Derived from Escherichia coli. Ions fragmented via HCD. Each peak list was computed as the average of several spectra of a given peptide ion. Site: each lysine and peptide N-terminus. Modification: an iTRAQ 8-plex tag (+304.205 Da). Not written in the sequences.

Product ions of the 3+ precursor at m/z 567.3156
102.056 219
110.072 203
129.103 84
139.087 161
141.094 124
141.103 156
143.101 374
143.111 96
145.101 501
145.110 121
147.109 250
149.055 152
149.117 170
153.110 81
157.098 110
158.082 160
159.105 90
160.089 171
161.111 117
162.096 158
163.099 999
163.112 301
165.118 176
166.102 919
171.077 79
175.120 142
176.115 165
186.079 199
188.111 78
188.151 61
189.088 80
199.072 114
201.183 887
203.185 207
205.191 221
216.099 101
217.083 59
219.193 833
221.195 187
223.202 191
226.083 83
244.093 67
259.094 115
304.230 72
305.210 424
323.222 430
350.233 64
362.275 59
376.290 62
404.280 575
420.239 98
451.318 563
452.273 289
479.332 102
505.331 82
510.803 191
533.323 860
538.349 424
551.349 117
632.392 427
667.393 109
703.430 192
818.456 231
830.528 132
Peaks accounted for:
m/z 451.318: y1 +K
m/z 538.349: y2 +S
m/z 667.393: y3 +E
m/z 404.280: b1 +V
m/z 533.323: b2 +E
m/z 632.392: b3 +V
m/z 703.430: b4 +A
m/z 818.456: b5 +D
m/z 376.290: a1
m/z 505.331: a2
m/z 102.056: imm(E)
m/z 305.210: cleaved tag
Putative IDs:
  VEVADTNESK 99%
Modifications: only the fixed ones | Formula: C58[13C]14H122N18[15N]2O26 | Theoretical neutral mass: 1698.9250 Da | Explained intensity: 27% | Cleavages seen: 8 of 9 | Taxon: Escherichia coli